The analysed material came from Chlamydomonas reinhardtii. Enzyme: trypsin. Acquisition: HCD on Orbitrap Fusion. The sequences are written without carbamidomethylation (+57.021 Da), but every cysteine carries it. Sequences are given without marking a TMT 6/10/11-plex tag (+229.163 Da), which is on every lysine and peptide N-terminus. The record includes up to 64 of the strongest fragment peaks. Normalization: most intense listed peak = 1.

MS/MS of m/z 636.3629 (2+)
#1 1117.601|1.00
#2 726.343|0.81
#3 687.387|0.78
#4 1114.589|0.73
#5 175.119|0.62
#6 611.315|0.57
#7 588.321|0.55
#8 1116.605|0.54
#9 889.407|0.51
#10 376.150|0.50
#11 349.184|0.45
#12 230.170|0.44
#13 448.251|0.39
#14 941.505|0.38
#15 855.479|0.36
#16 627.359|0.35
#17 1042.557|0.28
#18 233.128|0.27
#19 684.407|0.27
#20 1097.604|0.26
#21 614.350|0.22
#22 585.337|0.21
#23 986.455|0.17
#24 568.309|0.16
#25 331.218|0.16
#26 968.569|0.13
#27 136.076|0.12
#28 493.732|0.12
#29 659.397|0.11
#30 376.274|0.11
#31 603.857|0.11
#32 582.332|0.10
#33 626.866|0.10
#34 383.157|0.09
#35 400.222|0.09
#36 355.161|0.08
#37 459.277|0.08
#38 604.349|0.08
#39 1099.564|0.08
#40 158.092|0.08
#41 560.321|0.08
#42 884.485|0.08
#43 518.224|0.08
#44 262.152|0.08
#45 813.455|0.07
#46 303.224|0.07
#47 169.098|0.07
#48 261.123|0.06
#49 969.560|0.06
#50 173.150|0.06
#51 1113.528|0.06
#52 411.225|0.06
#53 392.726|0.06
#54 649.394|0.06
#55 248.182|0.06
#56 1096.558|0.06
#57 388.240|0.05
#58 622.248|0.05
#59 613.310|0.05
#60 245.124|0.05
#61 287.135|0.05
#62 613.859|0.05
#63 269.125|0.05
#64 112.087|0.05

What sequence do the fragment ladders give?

The neutral mass of the precursor (m/z 636.3629, 2+) is 1270.711 Da.

Here is the y series, read from the C-terminus and starting from water plus a proton (19.018):
y1 175.119: +156.101 = R
y(n) 585.337: +410.218 = an open gap
y(n) 684.407: +99.070 = V
y(n) 813.455: +129.048 = E
y(n) 884.485: +71.030 = A
y(n) 941.505: +57.020 = G
What is left from the last y ion to MH+: 330.21 = T with the terminal +229.16

b ladder (N-terminus first), start = proton (1.007):
b1 331.218: +330.211 = T with the terminal +229.16
b2 388.240: +57.022 = G
b3 459.277: +71.037 = A
b4 588.321: +129.044 = E
b5 687.387: +99.066 = V
b7 855.479: +168.092 = perhaps A + P (order unknown)
b8 968.569: +113.090 = L/I
b9 1097.604: +129.035 = E
Beyond the last b ion, up to the whole peptide (MH+, less water): 156.10 = R

Putting the steps together: TGAEV<gap 168.092>LER. This is not a full sequence. Leu and Ile weigh the same, so both are written L.

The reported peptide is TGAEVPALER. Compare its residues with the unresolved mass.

168.092 Da is PA, whose residues add up to 168.090.
The peptide's calculated mass is 1270.708 Da.

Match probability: 0.99
Annotation: y1 175.119 | y5 585.337 | y6 684.407 | y7 813.455 | y8 884.485 | y9 941.505 | b1 331.218 | b2 388.240 | b3 459.277 | b4 588.321 | b5 687.387 | b7 855.479 | b8 968.569 | b9 1097.604 | y1-17 158.092 | y2-17 287.135 | y3-17 400.222 | y5-17 568.309 | a1 303.224 | a4 560.321 | a5 659.397 | precursor-18^2+ 627.359 | internal PALE 411.225 | immonium R-17 112.087 | cleaved tag 230.170